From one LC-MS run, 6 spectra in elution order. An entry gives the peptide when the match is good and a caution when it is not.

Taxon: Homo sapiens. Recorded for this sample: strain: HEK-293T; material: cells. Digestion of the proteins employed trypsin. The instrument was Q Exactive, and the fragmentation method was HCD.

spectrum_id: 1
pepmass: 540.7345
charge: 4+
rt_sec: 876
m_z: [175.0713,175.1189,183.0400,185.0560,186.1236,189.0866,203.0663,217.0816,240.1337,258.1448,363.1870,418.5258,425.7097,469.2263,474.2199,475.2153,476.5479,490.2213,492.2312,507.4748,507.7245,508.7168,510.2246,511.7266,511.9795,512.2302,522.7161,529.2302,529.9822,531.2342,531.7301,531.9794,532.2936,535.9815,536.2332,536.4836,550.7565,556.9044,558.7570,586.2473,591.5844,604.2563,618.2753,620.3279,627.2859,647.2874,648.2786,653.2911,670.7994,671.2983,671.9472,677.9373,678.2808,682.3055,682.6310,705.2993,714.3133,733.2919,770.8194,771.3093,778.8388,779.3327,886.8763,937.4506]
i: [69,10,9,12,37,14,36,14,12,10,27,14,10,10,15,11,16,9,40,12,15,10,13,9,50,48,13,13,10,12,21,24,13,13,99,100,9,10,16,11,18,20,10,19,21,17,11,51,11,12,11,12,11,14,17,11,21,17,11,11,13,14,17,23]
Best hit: DSGKSEESSH[Oxidation]YSTEKESEK
Confidence: fair, 65%
Next best: n/a
Marked peaks: 363.1870 = y3+, 492.2312 = y4+, 620.3279 = y5+, 425.7097 = y7++, 937.4506 = y8+, 469.2263 = y8++, 550.7565 = y9++, 627.2859 = y10++, 418.5258 = y10+++, 670.7994 = y11++, 714.3133 = y12++, 476.5479 = y12+++, 778.8388 = y13++, 886.8763 = y15++, 591.5844 = y15+++, 653.2911 = y17+++, 490.2213 = y17++++, 682.3055 = y18+++, 511.9795 = y18++++, 203.0663 = b2+, 475.2153 = b5+, 604.2563 = b6+, 733.2919 = b7+, 556.9044 = b15+++, 671.9472 = b18+++, 258.1448 = y2-H2O+, 474.2199 = y4-H2O+, 618.2753 = y10-H2O++, 185.0560 = b2-H2O+, 586.2473 = b6-H2O+, 175.0713 = a2+, 536.2332 = precursor-H2O++++, 536.4836 = precursor-NH3++++, 186.1236 = int(GK), 189.0866 = int(ST), 217.0816 = int(SE), 512.2302 = y18++++ iso1, 671.2983 = y11++ iso1

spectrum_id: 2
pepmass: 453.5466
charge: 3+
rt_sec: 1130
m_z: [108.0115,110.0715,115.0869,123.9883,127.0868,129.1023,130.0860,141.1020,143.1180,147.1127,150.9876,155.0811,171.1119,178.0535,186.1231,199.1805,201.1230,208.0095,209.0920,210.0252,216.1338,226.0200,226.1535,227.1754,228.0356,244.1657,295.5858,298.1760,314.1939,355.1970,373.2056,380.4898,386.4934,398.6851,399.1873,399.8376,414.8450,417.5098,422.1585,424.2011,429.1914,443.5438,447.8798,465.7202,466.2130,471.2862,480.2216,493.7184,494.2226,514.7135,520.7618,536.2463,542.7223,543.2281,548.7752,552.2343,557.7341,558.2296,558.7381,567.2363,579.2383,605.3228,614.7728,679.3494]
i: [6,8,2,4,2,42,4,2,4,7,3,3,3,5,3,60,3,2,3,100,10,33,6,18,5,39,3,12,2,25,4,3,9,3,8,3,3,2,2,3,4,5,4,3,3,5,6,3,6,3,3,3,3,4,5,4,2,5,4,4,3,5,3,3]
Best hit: LLSKEGPAHEPK and an iron(III) ion in place of three protons (+52.911 Da), position not fixed by the fragments
Confidence: speculative, 30%
Next best: n/a
Marked peaks: 147.1127 = y1+, 244.1657 = y2+, 373.2056 = y3+, 227.1754 = b2+, 493.7184 = b9++, 129.1023 = y1-H2O+, 130.0860 = y1-NH3+, 226.1535 = y2-H2O+, 355.1970 = y3-H2O+, 557.7341 = y10-H2O++, 199.1805 = a2+, 110.0715 = imm H

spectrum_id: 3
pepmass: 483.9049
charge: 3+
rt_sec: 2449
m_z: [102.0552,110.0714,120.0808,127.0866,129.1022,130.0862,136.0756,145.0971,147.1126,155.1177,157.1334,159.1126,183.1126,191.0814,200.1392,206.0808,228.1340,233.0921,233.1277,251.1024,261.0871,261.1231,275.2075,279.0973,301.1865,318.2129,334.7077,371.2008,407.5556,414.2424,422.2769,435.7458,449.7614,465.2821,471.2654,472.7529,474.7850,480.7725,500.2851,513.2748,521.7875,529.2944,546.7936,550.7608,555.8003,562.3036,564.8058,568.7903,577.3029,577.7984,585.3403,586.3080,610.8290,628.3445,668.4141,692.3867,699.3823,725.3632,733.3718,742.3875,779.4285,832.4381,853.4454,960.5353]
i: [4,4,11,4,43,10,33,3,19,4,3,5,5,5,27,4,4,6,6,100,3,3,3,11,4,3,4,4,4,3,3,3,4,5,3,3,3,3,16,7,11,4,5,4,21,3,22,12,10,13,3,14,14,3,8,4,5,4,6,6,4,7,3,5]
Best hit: DYETAKNYFK[Carbamyl]K
Confidence: good, 85%
Next best: n/a
Precursor mass error: -0.5 ppm
Share of listed intensity explained: 59%
Marked peaks: 147.1126 = y1+, 318.2129 = y2+, 465.2821 = y3+, 628.3445 = y4+, 742.3875 = y5+, 435.7458 = y6++, 471.2654 = y7++, 521.7875 = y8++, 586.3080 = y9++, 279.0973 = b2+, 129.1022 = y1-H2O+, 130.0862 = y1-NH3+, 301.1865 = y2-NH3+, 725.3632 = y5-NH3+, 513.2748 = y8-NH3++, 577.3029 = y9-H2O++, 577.7984 = y9-NH3++, 261.0871 = b2-H2O+, 251.1024 = a2+, 200.1392 = int(AK), 102.0552 = imm E, 120.0808 = imm F, 136.0756 = imm Y

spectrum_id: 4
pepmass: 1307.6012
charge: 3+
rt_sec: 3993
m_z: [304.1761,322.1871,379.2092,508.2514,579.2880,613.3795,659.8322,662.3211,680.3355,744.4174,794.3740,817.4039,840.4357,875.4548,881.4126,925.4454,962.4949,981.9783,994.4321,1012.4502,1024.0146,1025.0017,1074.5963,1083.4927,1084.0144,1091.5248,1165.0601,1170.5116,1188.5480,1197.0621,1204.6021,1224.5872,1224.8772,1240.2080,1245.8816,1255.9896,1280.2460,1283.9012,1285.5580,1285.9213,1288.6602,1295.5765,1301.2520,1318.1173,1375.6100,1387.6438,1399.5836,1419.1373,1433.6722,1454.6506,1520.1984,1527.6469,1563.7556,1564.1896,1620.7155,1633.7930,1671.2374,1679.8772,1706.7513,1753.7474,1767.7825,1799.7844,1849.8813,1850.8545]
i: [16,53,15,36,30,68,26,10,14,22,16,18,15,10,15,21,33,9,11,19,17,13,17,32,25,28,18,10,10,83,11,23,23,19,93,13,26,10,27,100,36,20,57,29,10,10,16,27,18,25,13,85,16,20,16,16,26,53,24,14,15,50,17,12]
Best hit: ALHGEATNSMASDNQPEGM[Oxidation]ISESLDNLESMMPNKVR at M+1
Confidence: good, 90%
Next best: n/a
Share of listed intensity explained: 80%
Marked peaks: 613.3795 = y5+, 744.4174 = y6+, 875.4548 = y7+, 962.4949 = y8+, 1091.5248 = y9+, 1204.6021 = y10+, 659.8322 = y11++, 1433.6722 = y12+, 1633.7930 = y14+, 817.4039 = y14++, 1849.8813 = y16+, 925.4454 = y16++, 981.9783 = y17++, 1084.0144 = y19++, 1197.0621 = y21++, 1318.1173 = y23++, 1375.6100 = y24++, 1419.1373 = y25++, 1454.6506 = y26++, 1520.1984 = y27++, 1620.7155 = y29++, 1671.2374 = y30++, 1706.7513 = y31++, 1799.7844 = y33++, 1245.8816 = y34+++, 322.1871 = b3+, 379.2092 = b4+, 508.2514 = b5+, 579.2880 = b6+, 680.3355 = b7+, 794.3740 = b8+, 881.4126 = b9+, 1012.4502 = b10+, 1083.4927 = b11+, 1170.5116 = b12+, 1285.5580 = b13+, 1399.5836 = b14+, 1527.6469 = b15+, 1753.7474 = b17+, 1165.0601 = y21-CH4SO++, 1188.5480 = y21-NH3++, 1767.7825 = y33-CH4SO++, 304.1761 = b3-H2O+, 662.3211 = b7-H2O+, 994.4321 = b10-H2O+, 1285.9213 = precursor-CH4SO+++, 1301.2520 = precursor-H2O+++

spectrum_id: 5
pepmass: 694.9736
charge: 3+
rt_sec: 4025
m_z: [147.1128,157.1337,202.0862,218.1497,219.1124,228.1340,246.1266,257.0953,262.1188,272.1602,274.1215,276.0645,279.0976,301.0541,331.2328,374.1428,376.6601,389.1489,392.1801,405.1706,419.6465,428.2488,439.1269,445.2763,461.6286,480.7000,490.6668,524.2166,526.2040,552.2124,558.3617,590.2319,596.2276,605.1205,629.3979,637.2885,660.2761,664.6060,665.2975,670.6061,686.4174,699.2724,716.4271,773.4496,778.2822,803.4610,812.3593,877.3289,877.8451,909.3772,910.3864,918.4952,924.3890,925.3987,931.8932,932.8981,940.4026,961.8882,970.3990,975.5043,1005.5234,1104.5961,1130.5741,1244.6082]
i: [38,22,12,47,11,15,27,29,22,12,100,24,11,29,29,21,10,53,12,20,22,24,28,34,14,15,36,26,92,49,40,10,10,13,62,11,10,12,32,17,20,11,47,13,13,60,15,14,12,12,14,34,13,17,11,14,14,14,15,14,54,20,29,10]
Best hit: unassigned

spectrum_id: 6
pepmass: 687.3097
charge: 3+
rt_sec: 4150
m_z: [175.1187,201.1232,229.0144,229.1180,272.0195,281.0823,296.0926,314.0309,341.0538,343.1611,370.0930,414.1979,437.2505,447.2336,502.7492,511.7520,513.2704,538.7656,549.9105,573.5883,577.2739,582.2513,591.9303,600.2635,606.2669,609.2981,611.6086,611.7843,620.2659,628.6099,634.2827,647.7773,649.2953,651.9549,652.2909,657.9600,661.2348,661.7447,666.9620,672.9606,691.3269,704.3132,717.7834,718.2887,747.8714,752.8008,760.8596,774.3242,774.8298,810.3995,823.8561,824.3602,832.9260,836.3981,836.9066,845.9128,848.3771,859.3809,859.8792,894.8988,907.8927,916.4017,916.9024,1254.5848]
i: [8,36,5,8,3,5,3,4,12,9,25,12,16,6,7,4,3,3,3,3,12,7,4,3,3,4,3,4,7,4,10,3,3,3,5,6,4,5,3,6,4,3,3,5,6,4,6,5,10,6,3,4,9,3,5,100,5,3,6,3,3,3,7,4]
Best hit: DINAVLIDMERQGDVYR, carrying an iron(III) ion in place of three protons (+52.911 Da) at an undetermined site
Confidence: good, 90%
Next best: n/a
Marked peaks: 175.1187 = y1+, 437.2505 = y3+, 609.2981 = y5+, 447.2336 = y7++, 511.7520 = y8++, 577.2739 = y9++, 717.7834 = y11++, 774.3242 = y12++, 823.8561 = y13++, 859.3809 = y14++, 916.4017 = y15++, 229.1180 = b2+, 343.1611 = b3+, 414.1979 = b4+, 513.2704 = b5+, 502.7492 = y8-H2O++, 907.8927 = y15-NH3++, 201.1232 = a2+, 824.3602 = y13++ iso1, 859.8792 = y14++ iso1, 916.9024 = y15++ iso1